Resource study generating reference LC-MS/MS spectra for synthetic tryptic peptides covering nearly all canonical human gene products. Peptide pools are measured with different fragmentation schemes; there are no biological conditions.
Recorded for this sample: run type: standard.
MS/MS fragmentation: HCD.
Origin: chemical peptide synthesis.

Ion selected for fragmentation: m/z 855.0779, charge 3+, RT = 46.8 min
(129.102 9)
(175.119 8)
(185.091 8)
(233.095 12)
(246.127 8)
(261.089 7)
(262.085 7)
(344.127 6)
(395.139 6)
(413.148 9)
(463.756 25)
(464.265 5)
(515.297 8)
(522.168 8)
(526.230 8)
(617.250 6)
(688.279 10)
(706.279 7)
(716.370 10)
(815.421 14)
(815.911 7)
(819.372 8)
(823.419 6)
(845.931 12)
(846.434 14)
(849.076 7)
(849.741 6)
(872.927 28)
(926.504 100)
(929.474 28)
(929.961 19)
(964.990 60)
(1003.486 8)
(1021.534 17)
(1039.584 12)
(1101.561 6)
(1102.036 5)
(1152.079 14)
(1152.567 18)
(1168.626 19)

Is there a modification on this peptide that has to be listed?
Yes. To be listed: carbamidomethylation on C4 and carbamidomethylation on C11.

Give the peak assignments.
175.119 -> y1 +R, 515.297 -> y4 +PKD, 716.370 -> y6 +SN, 926.504 -> y8 +PL, 463.756 -> y8²⁺, 1039.584 -> y9 +I, 1168.626 -> y10 +E, 815.421 -> y14²⁺, 872.927 -> y15²⁺ +D, 929.474 -> y16²⁺ +L, 964.990 -> y17²⁺ +A, 1021.534 -> y18²⁺ +I, 1101.561 -> y19²⁺ +C(+57.02), 1152.079 -> y20²⁺ +T, 261.089 -> b2 +EM, 522.168 -> b4 +TC(+57.02), 706.279 -> b6 +IA, 819.372 -> b7 +L, 344.127 -> b3-H2O, 617.250 -> b5-H2O, 688.279 -> b6-H2O, 233.095 -> a2, 849.076 -> parent-H2O³⁺, 262.085 -> internal-TC(+57.02)

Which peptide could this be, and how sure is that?
* EMTC(+57.02)IALDSTC(+57.02)IEIPLSNPKDR | 99%

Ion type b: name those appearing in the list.
b2, b4, b6 and b7.

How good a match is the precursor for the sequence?
The calculated value is m/z 855.0782, and the resulting error is -0.4 ppm.

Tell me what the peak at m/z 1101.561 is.
m/z 1101.561 is y19²⁺: the last 19 residues (CIALDSTCIEIPLSNPKDR), charge 2+.

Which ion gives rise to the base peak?
The ion at m/z 926.504 is y8, corresponding to the last 8 residues (PLSNPKDR), charge 1+.